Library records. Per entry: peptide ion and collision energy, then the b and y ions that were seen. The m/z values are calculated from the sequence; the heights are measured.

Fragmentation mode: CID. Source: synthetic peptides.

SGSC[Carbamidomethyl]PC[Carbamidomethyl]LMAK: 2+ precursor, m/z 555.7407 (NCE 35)
pic 218.15 intensité 51 "y2",
pic 232.09 intensité 44 "b3",
pic 349.19 intensité 89 "y3",
pic 360.18 intensité 23 "y6++",
pic 392.12 intensité 145 "b4",
pic 440.20 intensité 227 "y7++",
pic 462.27 intensité 254 "y4",
pic 483.71 intensité 235 "y8++",
pic 489.18 intensité 43 "b5",
pic 512.22 intensité 85 "y9++",
pic 622.31 intensité 78 "y5",
pic 649.21 intensité 46 "b6",
pic 719.36 intensité 999 "y6",
pic 762.29 intensité 120 "b7",
pic 879.39 intensité 116 "y7",
pic 893.33 intensité 72 "b8",
pic 964.37 intensité 126 "b9",
pic 966.42 intensité 30 "y8"

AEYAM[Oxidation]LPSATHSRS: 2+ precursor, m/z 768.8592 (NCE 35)
pic 262.15 intensité 11 "y2",
pic 349.18 intensité 44 "y3",
pic 364.15 intensité 46 "b3",
pic 373.18 intensité 17 "y7++",
pic 421.71 intensité 17 "y8++",
pic 435.19 intensité 25 "b4",
pic 478.25 intensité 8 "y9++",
pic 486.24 intensité 76 "y4",
pic 551.77 intensité 51 "y10++",
pic 582.22 intensité 61 "b5",
pic 587.29 intensité 184 "y11++",
pic 587.29 intensité 184 "y5",
pic 638.29 intensité 4 "b12++",
pic 658.33 intensité 39 "y6",
pic 668.82 intensité 201 "y12++",
pic 695.31 intensité 154 "b6",
pic 716.34 intensité 147 "b13++",
pic 733.34 intensité 39 "y13++",
pic 745.36 intensité 58 "y7",
pic 792.36 intensité 13 "b7",
pic 842.41 intensité 999 "y8",
pic 879.39 intensité 8 "b8",
pic 950.43 intensité 22 "b9",
pic 955.50 intensité 217 "y9",
pic 1051.48 intensité 24 "b10",
pic 1102.53 intensité 95 "y10",
pic 1173.57 intensité 34 "y11",
pic 1188.54 intensité 37 "b11",
pic 1275.57 intensité 15 "b12",
pic 1336.63 intensité 7 "y12"

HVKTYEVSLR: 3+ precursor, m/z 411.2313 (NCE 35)
pic 119.07 intensité 13 "b2++",
pic 175.12 intensité 115 "y1",
pic 183.12 intensité 54 "b3++",
pic 188.12 intensité 10 "y3++",
pic 233.64 intensité 28 "b4++",
pic 237.13 intensité 296 "b2",
pic 288.20 intensité 112 "y2",
pic 315.17 intensité 113 "b5++",
pic 365.23 intensité 333 "b3",
pic 375.24 intensité 927 "y3",
pic 379.70 intensité 279 "b6++",
pic 383.71 intensité 184 "y6++",
pic 429.23 intensité 201 "b7++",
pic 434.23 intensité 10 "y7++",
pic 466.28 intensité 20 "b4",
pic 472.75 intensité 33 "b8++",
pic 474.30 intensité 999 "y4",
pic 498.28 intensité 220 "y8++",
pic 529.29 intensité 46 "b9++",
pic 547.81 intensité 364 "y9++",
pic 603.35 intensité 390 "y5",
pic 629.34 intensité 33 "b5",
pic 758.38 intensité 49 "b6",
pic 766.41 intensité 60 "y6",
pic 857.45 intensité 10 "b7",
pic 867.46 intensité 91 "y7"

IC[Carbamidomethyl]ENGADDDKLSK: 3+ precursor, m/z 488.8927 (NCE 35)
pic 147.11 intensité 6 "y1",
pic 174.12 intensité 1 "y3++",
pic 234.14 intensité 13 "y2",
pic 238.17 intensité 19 "y4++",
pic 274.12 intensité 86 "b2",
pic 295.68 intensité 40 "y5++",
pic 347.23 intensité 16 "y3",
pic 353.19 intensité 40 "y6++",
pic 403.16 intensité 18 "b3",
pic 410.71 intensité 23 "y7++",
pic 446.22 intensité 13 "y8++",
pic 474.74 intensité 20 "y9++",
pic 475.32 intensité 36 "y4",
pic 517.21 intensité 9 "b4",
pic 531.76 intensité 102 "y10++",
pic 559.72 intensité 6 "b10++",
pic 574.23 intensité 29 "b5",
pic 590.35 intensité 19 "y5",
pic 596.28 intensité 707 "y11++",
pic 616.27 intensité 7 "b11++",
pic 645.27 intensité 9 "b6",
pic 659.78 intensité 14 "b12++",
pic 676.29 intensité 999 "y12++",
pic 705.38 intensité 21 "y6",
pic 760.29 intensité 7 "b7",
pic 820.40 intensité 43 "y7",
pic 875.32 intensité 8 "b8",
pic 891.44 intensité 4 "y8",
pic 948.46 intensité 11 "y9",
pic 990.35 intensité 7 "b9",
pic 1062.51 intensité 6 "y10",
pic 1118.44 intensité 4 "b10"

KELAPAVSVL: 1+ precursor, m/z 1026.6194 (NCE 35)
pic 318.20 intensité 2 "y3",
pic 371.23 intensité 14 "b3",
pic 417.27 intensité 14 "y4",
pic 442.27 intensité 65 "b4",
pic 488.31 intensité 4 "y5",
pic 539.32 intensité 40 "b5",
pic 585.36 intensité 454 "y6",
pic 610.36 intensité 109 "b6",
pic 656.40 intensité 95 "y7",
pic 709.42 intensité 643 "b7",
pic 769.48 intensité 22 "y8",
pic 796.46 intensité 284 "b8",
pic 895.52 intensité 999 "b9",
pic 898.52 intensité 15 "y9"

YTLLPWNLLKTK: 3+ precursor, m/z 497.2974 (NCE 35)
pic 147.11 intensité 2 "y1",
pic 245.17 intensité 1 "y4++",
pic 248.16 intensité 8 "y2",
pic 265.12 intensité 107 "b2",
pic 301.72 intensité 4 "y5++",
pic 358.74 intensité 7 "y6++",
pic 376.26 intensité 6 "y3",
pic 378.20 intensité 24 "b3",
pic 451.78 intensité 6 "y7++",
pic 489.34 intensité 25 "y4",
pic 491.29 intensité 112 "b4",
pic 500.30 intensité 28 "y8++",
pic 556.84 intensité 184 "y9++",
pic 588.34 intensité 2 "b5",
pic 602.42 intensité 16 "y5",
pic 613.39 intensité 999 "y10++",
pic 621.87 intensité 5 "b10++",
pic 663.91 intensité 155 "y11++",
pic 672.39 intensité 3 "b11++",
pic 716.47 intensité 33 "y6",
pic 774.42 intensité 3 "b6",
pic 888.46 intensité 6 "b7",
pic 902.55 intensité 7 "y7",
pic 999.60 intensité 14 "y8",
pic 1001.55 intensité 1 "b8",
pic 1112.68 intensité 1 "y9",
pic 1114.63 intensité 1 "b9",
pic 1225.77 intensité 1 "y10"

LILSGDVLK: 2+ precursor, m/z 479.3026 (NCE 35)
pic 147.11 intensité 2 "y1",
pic 227.18 intensité 309 "b2",
pic 260.20 intensité 4 "y2",
pic 340.26 intensité 59 "b3",
pic 359.27 intensité 4 "y3",
pic 366.22 intensité 22 "y7++",
pic 422.76 intensité 6 "y8++",
pic 427.29 intensité 33 "b4",
pic 474.29 intensité 2 "y4",
pic 484.31 intensité 1 "b5",
pic 531.31 intensité 58 "y5",
pic 599.34 intensité 3 "b6",
pic 618.35 intensité 163 "y6",
pic 698.41 intensité 5 "b7",
pic 731.43 intensité 999 "y7",
pic 811.49 intensité 12 "b8",
pic 844.51 intensité 10 "y8"